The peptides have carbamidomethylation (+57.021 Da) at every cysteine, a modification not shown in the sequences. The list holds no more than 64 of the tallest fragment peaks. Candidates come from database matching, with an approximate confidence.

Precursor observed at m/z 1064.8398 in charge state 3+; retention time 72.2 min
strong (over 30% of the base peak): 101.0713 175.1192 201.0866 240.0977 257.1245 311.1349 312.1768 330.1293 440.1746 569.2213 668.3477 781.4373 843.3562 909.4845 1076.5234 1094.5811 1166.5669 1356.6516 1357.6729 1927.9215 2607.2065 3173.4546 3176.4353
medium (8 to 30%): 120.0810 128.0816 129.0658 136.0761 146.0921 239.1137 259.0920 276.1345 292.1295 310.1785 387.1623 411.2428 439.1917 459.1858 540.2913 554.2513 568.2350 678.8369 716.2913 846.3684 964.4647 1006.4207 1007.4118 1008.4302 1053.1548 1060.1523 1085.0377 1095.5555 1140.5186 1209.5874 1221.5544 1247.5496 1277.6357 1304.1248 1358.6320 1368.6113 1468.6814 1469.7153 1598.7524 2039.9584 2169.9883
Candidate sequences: {"QQAEEFQYQLSQNEIFDGQQLQEVHR": "99%"}
Modifications: none
Chemical formula: C138H206N40O48
Calculated monoisotopic mass: 3191.4908 Da
Precursor mass error: +2.1 ppm
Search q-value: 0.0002
From protein: AT22944p (tous, Q8IHA3)
Position in protein: 712-737
Species: Drosophila melanogaster
Neutral mass: 3191.498 Da
Order not shown by the fragments: A3-E5, F6-Q7, Q9-L10, S11-I15, G18-Q19
Fragment assignments:
mz,ion
101.0713,a1
120.0810,imm F
136.0761,imm Y
175.1192,y1
201.0866,int. AE
239.1137,b2-H2O
240.0977,b2-NH3
257.1245,b2
259.0920,int. EE
276.1345,int. FQ
292.1295,int. QY
311.1349,b3-NH3
312.1768,y2
330.1293,int. AEE
411.2428,y3
439.1917,b4-H2O
440.1746,b4-NH3
459.1858,int. SQNE
540.2913,y4
568.2350,b5-H2O
569.2213,b5-NH3
668.3477,y5
678.8369,y11(2+)
716.2913,b6-NH3
781.4373,y6
843.3562,b7-H2O
909.4845,y7
964.4647,y16(2+)
1006.4207,b8-H2O
1007.4118,b8-NH3
1076.5234,y18-NH3(2+)
1085.0377,y18(2+)
1094.5811,y9
1166.5669,y19(2+)
1209.5874,y10
1247.5496,b10-H2O
1304.1248,y21(2+)
1356.6516,y11
1468.6814,y24(2+)
1927.9215,y16
2607.2065,y21

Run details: This one is from Drosophila melanogaster. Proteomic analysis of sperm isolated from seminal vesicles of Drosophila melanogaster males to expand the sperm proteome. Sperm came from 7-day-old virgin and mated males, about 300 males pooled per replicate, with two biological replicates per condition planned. Experimental condition: strain: w1118; material: sperm from seminal vesicles; time: 7 days old; medium: cornmeal medium. Proteins were subjected to digestion with trypsin. The instrument used was Q Exactive.